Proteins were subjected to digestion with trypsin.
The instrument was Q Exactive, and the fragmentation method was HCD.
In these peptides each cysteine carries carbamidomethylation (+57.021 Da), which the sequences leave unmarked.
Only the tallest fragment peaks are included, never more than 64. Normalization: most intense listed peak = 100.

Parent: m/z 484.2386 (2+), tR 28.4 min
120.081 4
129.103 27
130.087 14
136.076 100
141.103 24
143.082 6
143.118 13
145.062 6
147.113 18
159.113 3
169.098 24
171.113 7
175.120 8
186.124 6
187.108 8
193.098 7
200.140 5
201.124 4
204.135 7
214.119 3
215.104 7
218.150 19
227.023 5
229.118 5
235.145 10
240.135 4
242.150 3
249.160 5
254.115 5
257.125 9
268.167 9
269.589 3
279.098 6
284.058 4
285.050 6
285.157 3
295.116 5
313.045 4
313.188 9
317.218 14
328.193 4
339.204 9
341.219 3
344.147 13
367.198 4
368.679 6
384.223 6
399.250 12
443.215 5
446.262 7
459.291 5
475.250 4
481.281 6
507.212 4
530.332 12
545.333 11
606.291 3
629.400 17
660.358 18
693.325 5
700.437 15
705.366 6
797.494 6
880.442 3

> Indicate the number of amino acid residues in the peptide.
9 residues in total.

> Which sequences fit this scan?
SGYDVEVAK (confident, 99%)

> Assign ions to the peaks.
| m/z | ion |
|---|---|
| 129.103 | y1-H2O |
| 130.087 | y1-NH3 |
| 136.076 | imm Y |
| 145.062 | b2 |
| 147.113 | y1 |
| 200.140 | y2-H2O |
| 201.124 | y2-NH3 |
| 218.150 | y2 |
| 317.218 | y3 |
| 344.147 | int(DVE) |
| 443.215 | int(DVEV) |
| 446.262 | y4 |
| 507.212 | int(YDVE) |
| 545.333 | y5 |
| 660.358 | y6 |
| 880.442 | y8 |

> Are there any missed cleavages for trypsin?
No missed sites.

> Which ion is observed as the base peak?
m/z 136.076 is due to imm Y, that is, the immonium ion of tyrosine.

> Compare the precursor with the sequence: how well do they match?
Computed m/z 484.2402, giving -3.3 ppm error.